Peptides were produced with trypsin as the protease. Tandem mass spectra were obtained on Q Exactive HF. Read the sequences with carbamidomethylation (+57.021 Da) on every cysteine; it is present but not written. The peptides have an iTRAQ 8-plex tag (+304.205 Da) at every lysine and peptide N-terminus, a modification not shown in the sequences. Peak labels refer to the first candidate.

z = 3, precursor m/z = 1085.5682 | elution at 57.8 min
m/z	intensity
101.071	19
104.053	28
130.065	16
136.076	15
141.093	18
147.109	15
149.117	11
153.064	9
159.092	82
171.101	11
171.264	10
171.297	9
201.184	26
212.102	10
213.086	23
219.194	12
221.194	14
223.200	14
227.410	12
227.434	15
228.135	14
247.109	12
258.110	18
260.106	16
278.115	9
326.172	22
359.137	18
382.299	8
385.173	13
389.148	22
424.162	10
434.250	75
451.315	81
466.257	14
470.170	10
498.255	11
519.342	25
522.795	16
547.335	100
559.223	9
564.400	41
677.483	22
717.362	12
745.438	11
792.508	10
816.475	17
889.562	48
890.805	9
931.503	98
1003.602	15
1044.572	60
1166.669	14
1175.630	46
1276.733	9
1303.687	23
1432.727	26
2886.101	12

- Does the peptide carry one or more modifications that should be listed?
  The answer is no.

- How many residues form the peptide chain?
  The peptide is 23 residues long.

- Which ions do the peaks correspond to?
  547.335: b2, 931.503: b6, 159.092: imm(W), 451.315: y1, 434.250: b1, 1044.572: b7, 889.562: y5, 1175.630: b8, 564.400: y2, 104.053: imm(M), 1432.727: b10, 519.342: a2, 213.086: internal-PD, 1303.687: b9, 389.148: internal-MQE, 326.172: internal-PDI, 677.483: y3, 101.071: imm(Q), 816.475: b5, 260.106: internal-MQ, 136.076: imm(Y), 1003.602: y6, 228.135: internal-VQ, 1166.669: y7, 385.173: internal-PTAD, 745.438: b4, 498.255: internal-PTADL, 212.102: internal-NP, 792.508: y4, 1276.733: y8-H2O

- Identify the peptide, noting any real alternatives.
  ELPTADLMQEWGDAVQYNPDIIK, near certain, 99%

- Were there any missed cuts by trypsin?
  None.